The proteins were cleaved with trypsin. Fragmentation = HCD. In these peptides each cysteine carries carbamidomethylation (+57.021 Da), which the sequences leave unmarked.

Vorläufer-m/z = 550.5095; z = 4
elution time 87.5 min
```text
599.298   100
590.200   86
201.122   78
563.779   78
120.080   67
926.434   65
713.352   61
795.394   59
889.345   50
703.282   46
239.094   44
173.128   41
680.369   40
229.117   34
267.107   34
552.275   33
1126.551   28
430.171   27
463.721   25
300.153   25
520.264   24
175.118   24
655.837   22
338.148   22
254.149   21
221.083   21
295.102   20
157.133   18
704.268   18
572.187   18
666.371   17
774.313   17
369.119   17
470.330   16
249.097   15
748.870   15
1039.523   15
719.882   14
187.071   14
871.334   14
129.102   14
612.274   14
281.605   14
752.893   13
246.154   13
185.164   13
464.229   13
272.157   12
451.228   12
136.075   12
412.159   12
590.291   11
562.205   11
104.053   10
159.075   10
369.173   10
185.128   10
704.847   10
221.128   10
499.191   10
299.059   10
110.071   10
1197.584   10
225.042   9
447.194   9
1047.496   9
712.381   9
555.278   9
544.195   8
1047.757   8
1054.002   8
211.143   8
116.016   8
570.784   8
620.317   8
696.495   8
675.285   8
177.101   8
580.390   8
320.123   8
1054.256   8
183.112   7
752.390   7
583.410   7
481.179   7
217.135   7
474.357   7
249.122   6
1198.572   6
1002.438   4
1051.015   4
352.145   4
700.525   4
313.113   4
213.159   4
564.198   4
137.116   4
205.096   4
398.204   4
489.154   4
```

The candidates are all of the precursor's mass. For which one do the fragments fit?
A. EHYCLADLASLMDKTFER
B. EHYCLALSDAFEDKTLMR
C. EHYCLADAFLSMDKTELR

The answer is A.

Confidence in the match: almost certain
Marked peaks: 104.053 is immonium M, 110.071 is immonium H, 120.080 is immonium F, 136.075 is immonium Y, 157.133 is internal LA-CO, 159.075 is internal AS, 173.128 is internal SL-CO, 175.118 is y1, 183.112 is internal SL-H2O, 185.128 is internal LA, 187.071 is internal AD, 201.122 is internal SL, 221.128 is internal TF-CO, 229.117 is internal DL, 249.097 is b2-H2O, 249.122 is internal TF, 254.149 is internal LAS-H2O, 267.107 is b2, 272.157 is internal LAS, 300.153 is internal LAD, 352.145 is b5++, 398.204 is y6++, 412.159 is b3-H2O, 430.171 is b3, 451.228 is y3, 463.721 is y7++, 520.264 is y8++, 552.275 is y4, 562.205 is a4, 563.779 is y9++, 572.187 is b4-H2O, 590.200 is b4, 590.291 is y10-H2O++, 599.298 is y10++, 655.837 is y11++, 675.285 is a5, 680.369 is y5, 703.282 is b5, 713.352 is y12++, 748.870 is y13++, 774.313 is b6, 795.394 is y6, 871.334 is b7-H2O, 889.345 is b7, 926.434 is y7, 1002.438 is b8, 1039.523 is y8, 1126.551 is y9, 1197.584 is y10